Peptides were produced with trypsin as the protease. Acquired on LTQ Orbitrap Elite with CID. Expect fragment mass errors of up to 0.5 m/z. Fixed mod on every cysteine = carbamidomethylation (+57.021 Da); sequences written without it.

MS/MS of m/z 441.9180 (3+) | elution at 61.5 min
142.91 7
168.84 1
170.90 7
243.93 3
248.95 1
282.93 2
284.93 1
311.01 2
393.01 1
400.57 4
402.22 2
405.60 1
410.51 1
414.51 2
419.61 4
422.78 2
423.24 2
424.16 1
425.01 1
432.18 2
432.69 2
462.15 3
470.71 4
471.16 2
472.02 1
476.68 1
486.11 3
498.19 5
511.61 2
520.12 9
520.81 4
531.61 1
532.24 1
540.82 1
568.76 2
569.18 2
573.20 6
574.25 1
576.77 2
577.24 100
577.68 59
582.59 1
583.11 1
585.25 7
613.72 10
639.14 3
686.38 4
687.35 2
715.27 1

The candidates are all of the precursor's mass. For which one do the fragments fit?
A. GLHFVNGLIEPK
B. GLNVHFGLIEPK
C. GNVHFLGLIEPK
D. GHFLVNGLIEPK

B, GLNVHFGLIEPK. Matched fragment ions of the b and y series: 7 for A, 12 for B, 6 for C and 5 for D.

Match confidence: 0.98
Peak assignments:
577.24: y10++
520.12: y9++
170.90: b2
470.71: y8++
419.61: b8++
486.11: y4
243.93: y2